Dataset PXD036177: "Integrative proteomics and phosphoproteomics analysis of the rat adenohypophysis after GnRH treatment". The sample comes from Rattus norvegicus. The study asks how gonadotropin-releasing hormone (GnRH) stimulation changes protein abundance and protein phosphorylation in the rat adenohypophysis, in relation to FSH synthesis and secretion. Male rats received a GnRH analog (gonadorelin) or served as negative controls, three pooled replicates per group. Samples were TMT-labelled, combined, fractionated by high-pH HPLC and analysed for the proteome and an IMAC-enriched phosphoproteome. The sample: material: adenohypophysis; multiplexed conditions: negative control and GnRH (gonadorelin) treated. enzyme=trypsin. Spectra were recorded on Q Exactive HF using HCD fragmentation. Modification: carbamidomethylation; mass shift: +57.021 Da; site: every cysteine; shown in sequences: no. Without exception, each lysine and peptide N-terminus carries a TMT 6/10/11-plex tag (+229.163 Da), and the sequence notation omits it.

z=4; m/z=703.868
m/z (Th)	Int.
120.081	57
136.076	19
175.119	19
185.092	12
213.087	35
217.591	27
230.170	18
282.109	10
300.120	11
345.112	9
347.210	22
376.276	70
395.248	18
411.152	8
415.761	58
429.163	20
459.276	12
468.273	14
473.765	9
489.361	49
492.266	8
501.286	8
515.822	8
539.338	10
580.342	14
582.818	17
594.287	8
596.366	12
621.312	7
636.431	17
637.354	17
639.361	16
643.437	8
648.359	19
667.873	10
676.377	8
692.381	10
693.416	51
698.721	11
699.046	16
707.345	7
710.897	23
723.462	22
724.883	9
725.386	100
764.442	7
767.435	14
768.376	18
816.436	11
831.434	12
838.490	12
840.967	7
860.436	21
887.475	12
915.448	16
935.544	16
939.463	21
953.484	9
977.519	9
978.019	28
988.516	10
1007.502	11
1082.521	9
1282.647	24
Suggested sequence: KDEDAFLGDPDTDPDSFLK
Posterior probability: 0.99
Could also be: n/a
Theoretical neutral mass: 2811.4423 Da
Share of listed intensity explained: 43%
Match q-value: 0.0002
Order not shown by the fragments: K1-D4, A5-F6, P10-D11, T12-D13
Peaks accounted for: 725.386: b9^2, 376.276: y1, 120.081: Imm-F, 489.361: y2, 723.462: y4, 939.463: b13^2, 429.163: DPDT internal, 768.376: y12^2, 230.170: tag ion, 582.818: b6^2, 636.431: y3, 935.544: y6, 639.361: b7^2, 468.273: y6^2, 838.490: y5, 831.434: b11^2, 300.120: PDS internal, 667.873: b8^2, 282.109: PDS-H2O internal, 473.765: b4^2